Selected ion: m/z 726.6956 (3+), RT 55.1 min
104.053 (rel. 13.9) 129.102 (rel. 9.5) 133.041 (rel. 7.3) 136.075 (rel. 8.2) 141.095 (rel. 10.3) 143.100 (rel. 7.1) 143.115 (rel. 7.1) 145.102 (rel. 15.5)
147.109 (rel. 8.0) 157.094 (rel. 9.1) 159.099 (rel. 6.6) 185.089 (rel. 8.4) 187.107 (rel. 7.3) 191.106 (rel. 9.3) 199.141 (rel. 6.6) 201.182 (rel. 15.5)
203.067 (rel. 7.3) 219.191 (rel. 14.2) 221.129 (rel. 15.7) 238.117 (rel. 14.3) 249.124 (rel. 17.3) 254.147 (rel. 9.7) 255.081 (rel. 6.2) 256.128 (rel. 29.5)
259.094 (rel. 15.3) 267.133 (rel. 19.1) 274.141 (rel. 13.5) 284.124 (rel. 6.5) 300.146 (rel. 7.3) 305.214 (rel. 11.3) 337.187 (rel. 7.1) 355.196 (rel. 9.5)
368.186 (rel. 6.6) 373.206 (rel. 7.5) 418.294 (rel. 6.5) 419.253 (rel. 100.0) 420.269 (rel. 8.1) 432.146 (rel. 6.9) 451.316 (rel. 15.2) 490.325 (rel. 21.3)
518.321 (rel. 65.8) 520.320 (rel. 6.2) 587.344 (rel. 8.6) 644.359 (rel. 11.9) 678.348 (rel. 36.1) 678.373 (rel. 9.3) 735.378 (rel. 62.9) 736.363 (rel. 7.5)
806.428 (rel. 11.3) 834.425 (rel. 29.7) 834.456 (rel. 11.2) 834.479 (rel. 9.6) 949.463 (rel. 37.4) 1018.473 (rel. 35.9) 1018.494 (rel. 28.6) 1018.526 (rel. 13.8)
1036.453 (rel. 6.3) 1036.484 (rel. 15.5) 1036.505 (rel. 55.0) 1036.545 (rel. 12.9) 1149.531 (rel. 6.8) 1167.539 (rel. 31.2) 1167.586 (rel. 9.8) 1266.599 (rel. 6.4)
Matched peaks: y2 +FT 267.133 | y3 +T 368.186 | b1 +[iTRAQ8plex]-N 419.253 | b2 +V 518.321 | b3 +C[Carbamidomethyl] 678.348 | b4 +G 735.378 | b5 +V 834.456 | b6 +D 949.463 | b7 +S 1036.505 | b8 +M 1167.539 | b9 +V 1266.599 | y2-H2O 249.124 | b7-H2O 1018.494 | b8-H2O 1149.531 | a2 490.325 | int. VS 187.107 | int. VV 199.141 | int. DS 203.067 | int. VSSV 373.206 | imm(M) 104.053 | imm(C(cam)) 133.041 | cleaved tag 305.214
Suggested sequence: [iTRAQ8plex]-NVC[Carbamidomethyl]GVDSMVSSVVATTFT (confidence 0.99)
Elemental formula: C85[13C]7H152N23[15N]O32S2
Monoisotopic mass: 2177.0651 Da
Explained intensity: 54%
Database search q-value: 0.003
Source protein: Cysteine proteinase (Ahy_B06g079858, A0A444YGD5)
Location: 339-356
Neutral mass: 2177.065 Da
Peptide ends: one end was not made by the enzyme
Residues the ladder does not order: S10-T15, F17-T18

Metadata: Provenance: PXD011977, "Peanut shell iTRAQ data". Taxon: Arachis hypogaea. The sample: run type: fraction series; material: shell; extract: high-pH reversed-phase peptide fraction; itraq channels: mixed treatment conditions. Peptides were generated by digestion with trypsin. Instrument used: TripleTOF 5600.